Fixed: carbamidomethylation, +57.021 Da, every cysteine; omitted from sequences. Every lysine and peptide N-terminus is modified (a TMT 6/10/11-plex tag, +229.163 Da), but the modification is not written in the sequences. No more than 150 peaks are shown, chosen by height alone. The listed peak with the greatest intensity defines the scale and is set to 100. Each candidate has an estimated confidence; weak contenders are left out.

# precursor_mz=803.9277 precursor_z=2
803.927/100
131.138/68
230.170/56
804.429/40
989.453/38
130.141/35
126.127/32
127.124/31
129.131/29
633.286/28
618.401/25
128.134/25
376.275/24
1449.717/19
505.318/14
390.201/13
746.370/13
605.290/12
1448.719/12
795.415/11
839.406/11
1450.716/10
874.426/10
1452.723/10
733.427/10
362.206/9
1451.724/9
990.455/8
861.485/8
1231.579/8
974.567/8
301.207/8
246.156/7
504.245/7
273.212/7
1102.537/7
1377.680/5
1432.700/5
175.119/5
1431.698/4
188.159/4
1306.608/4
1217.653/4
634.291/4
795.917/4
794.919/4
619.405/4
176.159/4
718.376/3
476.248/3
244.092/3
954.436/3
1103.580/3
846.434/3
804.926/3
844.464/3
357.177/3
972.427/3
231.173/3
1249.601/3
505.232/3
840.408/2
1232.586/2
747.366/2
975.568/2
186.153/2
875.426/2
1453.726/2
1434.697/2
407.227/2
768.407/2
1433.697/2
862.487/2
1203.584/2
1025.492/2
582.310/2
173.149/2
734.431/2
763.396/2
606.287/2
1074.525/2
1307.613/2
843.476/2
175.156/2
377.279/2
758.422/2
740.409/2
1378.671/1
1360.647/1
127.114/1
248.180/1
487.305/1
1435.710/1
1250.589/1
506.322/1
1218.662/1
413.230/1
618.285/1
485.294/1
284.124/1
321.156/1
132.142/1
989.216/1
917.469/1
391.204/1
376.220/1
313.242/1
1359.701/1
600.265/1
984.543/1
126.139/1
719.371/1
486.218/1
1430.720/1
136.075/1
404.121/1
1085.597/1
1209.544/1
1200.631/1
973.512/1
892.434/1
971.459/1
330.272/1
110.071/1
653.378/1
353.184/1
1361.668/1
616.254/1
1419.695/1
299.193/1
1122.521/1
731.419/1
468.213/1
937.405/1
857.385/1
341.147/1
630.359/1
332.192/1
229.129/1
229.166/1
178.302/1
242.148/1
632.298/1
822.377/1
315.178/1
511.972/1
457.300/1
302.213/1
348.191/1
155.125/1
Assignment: CNELQDIEK [confident]
Monoisotopic mass: 1605.8438 Da | Intensity explained: 77% | Bonds covered: 8 of 8 | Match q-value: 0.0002 | Measured neutral mass: 1605.841 Da
Fragment annotation: 376.275: y(1) | 505.318: y(2) | 618.401: y(3) | 733.427: y(4) | 861.485: y(5) | 974.567: y(6) | 1217.653: y(8) | 390.201: b(1) | 504.245: b(2) | 633.286: b(3) | 746.370: b(4) | 874.426: b(5) | 989.453: b(6) | 1102.537: b(7) | 1231.579: b(8) | 487.305: y(2)-H2O | 843.476: y(5)-H2O | 844.464: y(5)-NH3 | 1085.597: y(7)-H2O | 1200.631: y(8)-NH3 | 616.254: b(3)-NH3 | 972.427: b(6)-NH3 | 362.206: a(1) | 476.248: a(2) | 605.290: a(3) | 718.376: a(4) | 846.434: a(5) | 1203.584: a(8) | 794.919: prec-H2O 2+ | 795.415: prec-NH3 2+ | 803.927: prec 2+ | 242.148: internal LQ | 244.092: internal NE | 357.177: internal NEL | 486.218: internal ELQD | 230.170: tag ion | 126.127: tag reporter | 127.124: tag reporter | 128.134: tag reporter | 129.131: tag reporter | 130.141: tag reporter | 131.138: tag reporter | 132.142: tag reporter isotope | 231.173: tag ion isotope | 377.279: y(1) isotope | 391.204: b(1) isotope | 506.322: y(2) isotope | 619.405: y(3) isotope | 634.291: b(3) isotope | 734.431: y(4) isotope | 795.917: prec-NH3 2+ isotope | 804.429: prec 2+ isotope | 804.926: prec 2+ 2nd isotope | 862.487: y(5) isotope | 875.426: b(5) isotope | 975.568: y(6) isotope | 990.455: b(6) isotope | 1218.662: y(8) isotope | 1232.586: b(8) isotope

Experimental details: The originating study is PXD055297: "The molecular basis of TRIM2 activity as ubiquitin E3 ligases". The study's record names Homo sapiens and Mus musculus. The protease used was trypsin. Ions fragmented via HCD.